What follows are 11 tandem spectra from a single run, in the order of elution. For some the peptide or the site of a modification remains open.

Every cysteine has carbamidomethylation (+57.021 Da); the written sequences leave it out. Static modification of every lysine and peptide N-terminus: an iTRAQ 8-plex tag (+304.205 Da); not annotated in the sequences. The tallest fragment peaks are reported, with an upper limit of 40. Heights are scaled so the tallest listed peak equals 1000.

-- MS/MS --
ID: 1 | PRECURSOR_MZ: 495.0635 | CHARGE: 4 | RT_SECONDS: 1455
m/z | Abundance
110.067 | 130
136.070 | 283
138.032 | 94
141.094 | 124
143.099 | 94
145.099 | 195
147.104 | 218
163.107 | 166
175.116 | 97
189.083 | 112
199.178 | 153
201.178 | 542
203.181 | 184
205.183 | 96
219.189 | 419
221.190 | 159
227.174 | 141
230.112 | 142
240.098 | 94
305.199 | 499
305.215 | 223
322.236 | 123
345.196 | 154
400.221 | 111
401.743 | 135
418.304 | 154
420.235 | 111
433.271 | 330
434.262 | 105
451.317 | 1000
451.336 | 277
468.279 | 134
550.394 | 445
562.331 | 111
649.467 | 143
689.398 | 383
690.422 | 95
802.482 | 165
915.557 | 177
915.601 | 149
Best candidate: QQQILLATQVVK
ID confidence: 99%
Observed mass: 1976.225 Da
Fragment ions: 305.215: tag ion, 400.221: int(ATQV), 433.271: b1+, 451.317: y1+, 550.394: y2+, 649.467: y3+, 689.398: b3+, 802.482: b4+, 915.557: b5+

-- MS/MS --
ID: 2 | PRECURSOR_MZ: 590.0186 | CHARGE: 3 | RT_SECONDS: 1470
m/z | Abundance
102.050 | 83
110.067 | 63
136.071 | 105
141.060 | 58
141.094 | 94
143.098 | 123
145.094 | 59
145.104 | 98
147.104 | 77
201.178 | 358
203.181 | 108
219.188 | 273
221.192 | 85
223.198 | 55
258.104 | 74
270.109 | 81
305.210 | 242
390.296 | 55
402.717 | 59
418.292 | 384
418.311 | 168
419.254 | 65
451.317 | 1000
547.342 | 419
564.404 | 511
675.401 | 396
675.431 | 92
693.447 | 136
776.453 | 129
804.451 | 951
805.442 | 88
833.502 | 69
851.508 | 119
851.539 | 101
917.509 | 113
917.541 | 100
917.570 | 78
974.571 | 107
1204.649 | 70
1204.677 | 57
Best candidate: IEQELGTEIK
ID confidence: 95%
Observed mass: 1767.034 Da
Fragment ions: 390.296: a1+, 418.292: b1+, 451.317: y1+, 547.342: b2+, 564.404: y2+, 675.401: b3+, 675.431: y3-H2O+, 693.447: y3+, 776.453: a4+, 804.451: b4+, 833.502: y5-H2O+, 851.508: y5+, 917.509: b5+, 1204.649: b8+, 1204.677: y8-NH3+

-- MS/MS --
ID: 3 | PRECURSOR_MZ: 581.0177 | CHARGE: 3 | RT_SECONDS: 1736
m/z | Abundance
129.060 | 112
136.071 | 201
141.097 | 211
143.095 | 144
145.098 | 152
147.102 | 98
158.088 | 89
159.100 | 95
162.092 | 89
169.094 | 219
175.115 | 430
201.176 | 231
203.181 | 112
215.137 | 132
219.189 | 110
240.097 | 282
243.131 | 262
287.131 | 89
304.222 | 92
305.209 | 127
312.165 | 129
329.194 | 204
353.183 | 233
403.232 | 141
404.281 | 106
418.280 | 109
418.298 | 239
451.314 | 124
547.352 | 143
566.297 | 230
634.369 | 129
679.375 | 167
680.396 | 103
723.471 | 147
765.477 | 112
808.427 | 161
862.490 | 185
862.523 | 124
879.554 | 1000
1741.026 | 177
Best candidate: IESLDPALLRPGR
ID confidence: 90%
Observed mass: 1740.031 Da
Fragment ions: 312.165: y3-NH3+, 329.194: y3+, 418.298: b1+, 634.369: b3+, 765.477: y7-NH3+, 862.490: b5+, 862.523: y8-NH3+, 879.554: y8+, 1741.026: prec+

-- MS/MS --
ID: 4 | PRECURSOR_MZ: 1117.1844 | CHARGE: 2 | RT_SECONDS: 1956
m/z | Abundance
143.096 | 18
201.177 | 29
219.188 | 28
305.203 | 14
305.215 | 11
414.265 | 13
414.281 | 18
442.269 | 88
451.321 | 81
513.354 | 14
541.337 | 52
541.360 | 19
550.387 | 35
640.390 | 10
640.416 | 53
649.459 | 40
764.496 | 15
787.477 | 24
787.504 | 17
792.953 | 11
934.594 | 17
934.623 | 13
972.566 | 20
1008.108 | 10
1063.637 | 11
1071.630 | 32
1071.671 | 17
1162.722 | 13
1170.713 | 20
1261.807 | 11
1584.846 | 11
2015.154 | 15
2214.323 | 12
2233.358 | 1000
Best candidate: HVVFGQVVEGLDVVK
ID confidence: 99%
Protein: Peptidyl-prolyl cis-trans isomerase (CYC, G9HPX8)
Observed mass: 2232.354 Da
Fragment ions: 305.215: tag ion, 414.281: a1+, 442.269: b1+, 451.321: y1+, 513.354: a2+, 541.337: b2+, 550.387: y2+, 640.416: b3+, 649.459: y3+, 764.496: y4+, 787.477: b4+, 792.953: b12++, 934.594: y6+, 972.566: b6+, 1063.637: y7+, 1071.630: b7+, 1162.722: y8+, 1170.713: b8+, 1584.846: b12+

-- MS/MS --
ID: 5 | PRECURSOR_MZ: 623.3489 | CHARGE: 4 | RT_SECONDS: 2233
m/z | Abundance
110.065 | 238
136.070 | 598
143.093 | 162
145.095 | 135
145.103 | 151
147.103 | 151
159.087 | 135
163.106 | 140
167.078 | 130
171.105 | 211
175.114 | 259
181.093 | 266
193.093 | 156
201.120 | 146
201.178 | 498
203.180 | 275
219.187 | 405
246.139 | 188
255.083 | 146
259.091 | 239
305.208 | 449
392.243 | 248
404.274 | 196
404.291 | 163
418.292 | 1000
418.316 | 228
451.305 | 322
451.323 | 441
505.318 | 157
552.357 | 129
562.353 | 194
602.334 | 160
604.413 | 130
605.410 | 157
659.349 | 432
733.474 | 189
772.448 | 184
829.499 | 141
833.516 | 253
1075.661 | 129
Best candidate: IPSAVGYQPTLATDLGGLQER
ID confidence: 60%
Observed mass: 2489.366 Da
Fragment ions: 418.292: b1+, 602.334: y5+, 659.349: y6+, 829.499: b6+

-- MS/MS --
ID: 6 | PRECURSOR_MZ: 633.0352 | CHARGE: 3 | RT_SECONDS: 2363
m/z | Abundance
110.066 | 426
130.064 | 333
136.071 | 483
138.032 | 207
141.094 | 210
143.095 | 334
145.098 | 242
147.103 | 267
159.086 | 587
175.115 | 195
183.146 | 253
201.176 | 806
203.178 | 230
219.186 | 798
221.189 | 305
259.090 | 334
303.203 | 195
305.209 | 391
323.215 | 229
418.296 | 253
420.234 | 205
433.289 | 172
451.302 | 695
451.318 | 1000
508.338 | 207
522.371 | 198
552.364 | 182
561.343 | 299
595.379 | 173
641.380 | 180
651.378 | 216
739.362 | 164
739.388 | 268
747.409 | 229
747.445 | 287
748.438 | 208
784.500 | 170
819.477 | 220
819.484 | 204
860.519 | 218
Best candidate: QQWLLSELSGK
ID confidence: 90%
Observed mass: 1896.084 Da
Fragment ions: 451.318: y1+, 508.338: y2+, 595.379: y3+, 747.409: b3+, 819.484: y5-H2O+

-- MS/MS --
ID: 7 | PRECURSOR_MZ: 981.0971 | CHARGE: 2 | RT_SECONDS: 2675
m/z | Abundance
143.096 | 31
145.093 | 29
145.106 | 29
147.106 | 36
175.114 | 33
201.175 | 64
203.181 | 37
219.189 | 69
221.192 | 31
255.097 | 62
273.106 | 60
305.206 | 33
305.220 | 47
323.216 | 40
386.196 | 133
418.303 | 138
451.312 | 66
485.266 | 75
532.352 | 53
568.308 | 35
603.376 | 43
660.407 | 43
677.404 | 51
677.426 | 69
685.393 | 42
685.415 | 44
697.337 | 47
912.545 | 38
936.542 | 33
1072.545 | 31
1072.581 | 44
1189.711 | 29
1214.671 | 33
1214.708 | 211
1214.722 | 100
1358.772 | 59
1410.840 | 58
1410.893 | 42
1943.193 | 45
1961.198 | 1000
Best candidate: INAGIYLLNPSVLNR
ID confidence: 90%
Observed mass: 1960.180 Da
Fragment ions: 418.303: b1+, 603.376: b3+, 660.407: b4+, 685.393: y6+, 936.542: b6+, 1358.772: y12+

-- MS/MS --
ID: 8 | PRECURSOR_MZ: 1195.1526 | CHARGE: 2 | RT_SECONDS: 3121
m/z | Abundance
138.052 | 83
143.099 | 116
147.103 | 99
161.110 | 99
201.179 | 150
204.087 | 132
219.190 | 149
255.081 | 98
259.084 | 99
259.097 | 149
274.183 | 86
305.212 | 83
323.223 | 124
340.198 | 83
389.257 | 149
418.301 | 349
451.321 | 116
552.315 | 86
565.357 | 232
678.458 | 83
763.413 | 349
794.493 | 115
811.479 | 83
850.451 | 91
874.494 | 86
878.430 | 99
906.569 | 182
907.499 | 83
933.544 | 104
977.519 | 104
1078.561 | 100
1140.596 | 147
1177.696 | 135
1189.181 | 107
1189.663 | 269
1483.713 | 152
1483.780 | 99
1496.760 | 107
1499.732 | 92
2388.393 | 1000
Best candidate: LFLLDSGAQYVDGTTDITR
ID confidence: 90%
Observed mass: 2388.291 Da
Fragment ions: 389.257: y3+, 418.301: b1+, 678.458: b3+, 763.413: y7+, 878.430: y8+, 906.569: b5+, 1483.713: y14+

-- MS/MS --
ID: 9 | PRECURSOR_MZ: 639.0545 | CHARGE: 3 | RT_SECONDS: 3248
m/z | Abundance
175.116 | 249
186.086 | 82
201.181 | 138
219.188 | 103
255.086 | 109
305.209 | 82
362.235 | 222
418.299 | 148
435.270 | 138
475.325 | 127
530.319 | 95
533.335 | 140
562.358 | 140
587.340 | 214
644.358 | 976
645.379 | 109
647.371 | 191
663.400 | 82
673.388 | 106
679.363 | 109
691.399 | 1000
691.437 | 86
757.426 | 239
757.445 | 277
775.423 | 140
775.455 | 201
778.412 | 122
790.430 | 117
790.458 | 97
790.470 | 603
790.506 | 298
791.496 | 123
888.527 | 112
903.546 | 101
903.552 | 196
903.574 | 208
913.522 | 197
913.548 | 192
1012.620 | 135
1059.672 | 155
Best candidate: GLSEVIVGVLGGGQLGR
ID confidence: 99%
Observed mass: 1914.142 Da
Fragment ions: 175.116: y1+, 186.086: int(GQ), 362.235: b1+, 475.325: b2+, 562.358: b3+, 644.358: y7+, 663.400: a4+, 673.388: b4-H2O+, 691.399: b4+, 757.426: y8+, 790.458: b5+, 903.546: b6+, 913.522: y10+

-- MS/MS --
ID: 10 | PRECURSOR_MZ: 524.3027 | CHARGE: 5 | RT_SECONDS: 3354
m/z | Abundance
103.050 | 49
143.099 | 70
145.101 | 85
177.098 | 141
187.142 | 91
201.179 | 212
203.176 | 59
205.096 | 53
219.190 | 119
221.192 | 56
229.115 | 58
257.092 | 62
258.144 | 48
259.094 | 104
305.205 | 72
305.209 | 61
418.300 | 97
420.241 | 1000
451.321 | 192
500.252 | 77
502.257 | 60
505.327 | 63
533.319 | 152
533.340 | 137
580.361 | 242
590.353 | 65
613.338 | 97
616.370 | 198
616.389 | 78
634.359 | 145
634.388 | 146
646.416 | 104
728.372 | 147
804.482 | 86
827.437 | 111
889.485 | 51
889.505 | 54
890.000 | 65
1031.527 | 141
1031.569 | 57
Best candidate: DITLGFVDLLRDDFIEK
ID confidence: 90%
Observed mass: 2616.477 Da
Fragment ions: 205.096: int(GF), 420.241: b1+, 451.321: y1+, 505.327: a2+, 533.319: b2+, 580.361: y2+, 616.370: b3-H2O+, 634.359: b3+, 804.482: b5+, 889.485: b13++

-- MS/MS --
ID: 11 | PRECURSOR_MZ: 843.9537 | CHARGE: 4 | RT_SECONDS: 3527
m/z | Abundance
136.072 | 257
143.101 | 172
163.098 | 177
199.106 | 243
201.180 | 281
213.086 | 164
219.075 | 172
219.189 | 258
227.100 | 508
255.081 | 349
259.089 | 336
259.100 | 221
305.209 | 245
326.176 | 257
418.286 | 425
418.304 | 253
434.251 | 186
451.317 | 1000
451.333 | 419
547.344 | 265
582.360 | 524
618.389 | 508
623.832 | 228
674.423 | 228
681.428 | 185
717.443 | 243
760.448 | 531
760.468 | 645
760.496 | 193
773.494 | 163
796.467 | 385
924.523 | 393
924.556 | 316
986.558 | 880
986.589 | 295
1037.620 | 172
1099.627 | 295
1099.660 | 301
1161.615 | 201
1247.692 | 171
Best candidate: ILNDPELM[+15.9949]AAFSDPEVMAALQDVMK
ID confidence: 70%
Other contenders: ILNDPELMAAFSDPEVM[+15.9949]AALQDVMK [20%]
Too few site-determining ions to place the modification firmly.
Observed mass: 3371.786 Da
Fragment ions, assuming the first: 418.304: b1+, 451.317: y1+, 582.360: y2+, 681.428: y3+, 760.448: b4+, 796.467: y4+, 924.523: y5+, 986.558: b6+, 1099.627: b7+

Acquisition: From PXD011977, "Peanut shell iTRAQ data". Taxonomy: Arachis hypogaea. Sample details: run type: fraction series; material: shell; extract: high-pH reversed-phase peptide fraction; itraq channels: mixed treatment conditions. Cleavage enzyme: trypsin. MS/MS acquired on TripleTOF 5600.